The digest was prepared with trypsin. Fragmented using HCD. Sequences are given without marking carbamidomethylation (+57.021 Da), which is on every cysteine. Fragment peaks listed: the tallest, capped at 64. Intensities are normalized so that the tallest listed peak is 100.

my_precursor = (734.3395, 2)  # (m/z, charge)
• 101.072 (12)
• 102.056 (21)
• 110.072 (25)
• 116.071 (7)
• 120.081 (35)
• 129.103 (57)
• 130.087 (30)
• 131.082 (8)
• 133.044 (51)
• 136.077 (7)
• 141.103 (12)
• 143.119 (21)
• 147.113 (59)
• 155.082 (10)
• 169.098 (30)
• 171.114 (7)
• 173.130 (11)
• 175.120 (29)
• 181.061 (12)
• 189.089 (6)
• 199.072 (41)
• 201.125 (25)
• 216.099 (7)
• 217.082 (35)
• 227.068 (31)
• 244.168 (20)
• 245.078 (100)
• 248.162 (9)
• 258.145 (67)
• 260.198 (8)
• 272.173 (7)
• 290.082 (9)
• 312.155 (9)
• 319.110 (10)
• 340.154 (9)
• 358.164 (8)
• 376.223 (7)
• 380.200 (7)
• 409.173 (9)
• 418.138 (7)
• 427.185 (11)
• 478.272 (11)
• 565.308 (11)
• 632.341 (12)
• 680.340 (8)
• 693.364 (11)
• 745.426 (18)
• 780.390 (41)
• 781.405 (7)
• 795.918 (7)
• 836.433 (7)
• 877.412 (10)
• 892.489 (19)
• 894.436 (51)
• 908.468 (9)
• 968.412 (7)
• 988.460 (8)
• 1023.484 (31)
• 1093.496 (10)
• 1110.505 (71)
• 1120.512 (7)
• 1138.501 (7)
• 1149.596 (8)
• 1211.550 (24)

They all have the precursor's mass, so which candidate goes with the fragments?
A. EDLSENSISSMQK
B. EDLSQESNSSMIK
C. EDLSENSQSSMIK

Pick C, EDLSENSQSSMIK.

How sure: 0.99
Marked peaks: 147.113 -> y1 | 260.198 -> y2 | 478.272 -> y4 | 565.308 -> y5 | 693.364 -> y6 | 780.390 -> y7 | 894.436 -> y8 | 1023.484 -> y9 | 1110.505 -> y10 | 245.078 -> b2 | 358.164 -> b3 | 129.103 -> y1-18 | 130.087 -> y1-17 | 877.412 -> y8-17 | 1093.496 -> y10-17 | 227.068 -> b2-18 | 340.154 -> b3-18 | 427.185 -> b4-18 | 102.056 -> a1 | 217.082 -> a2 | 173.130 -> int(LS-28) | 201.125 -> int(LS) | 216.099 -> int(SQ) | 101.072 -> Q immonium